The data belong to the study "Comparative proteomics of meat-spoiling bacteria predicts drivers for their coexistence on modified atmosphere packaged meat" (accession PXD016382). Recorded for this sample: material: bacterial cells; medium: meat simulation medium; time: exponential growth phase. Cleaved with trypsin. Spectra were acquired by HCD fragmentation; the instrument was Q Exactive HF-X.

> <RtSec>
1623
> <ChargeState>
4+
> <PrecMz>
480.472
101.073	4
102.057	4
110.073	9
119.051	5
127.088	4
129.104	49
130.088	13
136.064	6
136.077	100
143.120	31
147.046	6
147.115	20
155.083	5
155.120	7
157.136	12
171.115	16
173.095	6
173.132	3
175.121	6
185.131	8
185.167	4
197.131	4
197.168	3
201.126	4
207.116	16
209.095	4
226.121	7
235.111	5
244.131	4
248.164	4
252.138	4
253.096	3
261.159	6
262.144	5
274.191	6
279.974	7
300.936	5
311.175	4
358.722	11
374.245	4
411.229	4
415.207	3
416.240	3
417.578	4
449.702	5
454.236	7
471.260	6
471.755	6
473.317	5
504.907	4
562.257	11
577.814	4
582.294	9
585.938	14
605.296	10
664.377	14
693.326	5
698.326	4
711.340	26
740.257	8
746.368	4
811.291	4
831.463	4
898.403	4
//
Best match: YAGDHDDEANN[Deamidated]DKVLNK 95%
PTMs: deamidation on N11 | Chemical formula: C79H119N23O33 | Bond coverage: 9 of 16 | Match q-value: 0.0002 | Measured neutral mass: 1917.859 Da | Order not shown by the fragments: G3-D4, H5-N10, D12-K13
Fragment assignments:
mz,ion
102.06,imm. E
110.07,imm. H
129.10,y1-H2O
130.09,y1-NH3
136.08,imm. Y
147.12,y1
207.12,a2
235.11,b2
244.13,y2-NH3
261.16,y2
358.72,y6^2+
374.25,y3
416.24,y7^2+
473.32,y4
504.91,y13^3+
562.26,y15^3+
585.94,y16^3+
831.46,y7